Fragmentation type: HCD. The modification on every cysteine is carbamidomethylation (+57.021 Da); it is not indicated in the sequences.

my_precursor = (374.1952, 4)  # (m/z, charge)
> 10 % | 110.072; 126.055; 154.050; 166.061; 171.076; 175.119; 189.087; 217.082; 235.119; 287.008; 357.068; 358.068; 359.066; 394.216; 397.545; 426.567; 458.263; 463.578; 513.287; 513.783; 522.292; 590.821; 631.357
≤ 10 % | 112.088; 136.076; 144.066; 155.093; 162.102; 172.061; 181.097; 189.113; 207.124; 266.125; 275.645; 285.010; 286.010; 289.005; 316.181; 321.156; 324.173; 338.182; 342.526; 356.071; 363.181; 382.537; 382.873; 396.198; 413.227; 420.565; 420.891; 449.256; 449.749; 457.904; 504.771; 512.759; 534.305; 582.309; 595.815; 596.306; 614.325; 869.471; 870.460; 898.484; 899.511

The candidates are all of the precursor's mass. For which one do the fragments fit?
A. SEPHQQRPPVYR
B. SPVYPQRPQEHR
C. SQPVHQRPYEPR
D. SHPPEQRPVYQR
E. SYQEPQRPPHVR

SEPHQQRPPVYR (A). Counting the matched b and y ions gives 11 for A, 1 for B, 1 for C, 3 for D and 1 for E.

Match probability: 0.99
Ion assignments: y8(2+) 522.29; y9(2+) 590.82; y10(3+) 426.57; y9(3+) 394.22; a2 189.09; internal PH 235.12; immonium H 110.07; y5 631.36; b2 217.08; y7(2+) 458.26; y8-17(2+) 513.78; y1 175.12; y4 534.31; internal PH-28 207.12; y9-17(2+) 582.31; y2 338.18; y5(2+) 316.18; immonium Y 136.08; internal HQ 266.13; y7-17(2+) 449.75; internal PHQ 363.18; immonium R-17 112.09; internal QQR 413.23; y2-17 321.16; y5-17 614.33; y7-17 898.48